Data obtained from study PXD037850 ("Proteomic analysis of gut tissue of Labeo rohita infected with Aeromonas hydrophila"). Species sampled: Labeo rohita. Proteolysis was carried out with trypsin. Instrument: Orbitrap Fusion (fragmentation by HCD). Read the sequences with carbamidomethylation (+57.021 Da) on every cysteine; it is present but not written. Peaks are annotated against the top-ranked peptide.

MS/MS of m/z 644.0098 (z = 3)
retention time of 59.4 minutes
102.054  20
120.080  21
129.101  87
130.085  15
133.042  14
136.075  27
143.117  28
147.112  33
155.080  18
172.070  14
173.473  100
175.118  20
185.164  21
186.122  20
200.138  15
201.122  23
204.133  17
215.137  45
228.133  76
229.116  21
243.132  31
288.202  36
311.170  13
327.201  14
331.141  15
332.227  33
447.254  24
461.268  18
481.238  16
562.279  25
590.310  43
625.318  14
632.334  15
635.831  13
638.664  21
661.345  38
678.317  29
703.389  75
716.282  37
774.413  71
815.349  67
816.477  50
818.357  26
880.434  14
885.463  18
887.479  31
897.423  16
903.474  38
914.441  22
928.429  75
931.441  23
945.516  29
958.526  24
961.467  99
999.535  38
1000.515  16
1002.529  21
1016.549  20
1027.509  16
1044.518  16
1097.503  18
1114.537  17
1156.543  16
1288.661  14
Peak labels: 147.112: y1, 332.227: y3, 461.268: y4, 590.310: y5, 703.389: y6, 816.477: y7, 945.516: y8, 1016.549: y9, 1288.661: y12, 914.441: b8, 1114.537: b10, 129.101: y1-H2O, 130.085: y1-NH3, 999.535: y9-NH3, 635.831: y12-H2O++, 625.318: b5-NH3, 897.423: b8-NH3, 1097.503: b10-NH3, 102.054: imm. E
Ranked matches:
#1 (carb)-KLEEVTGNAELLEEGKK, probability 0.55
Neutral mass: 1929.008 Da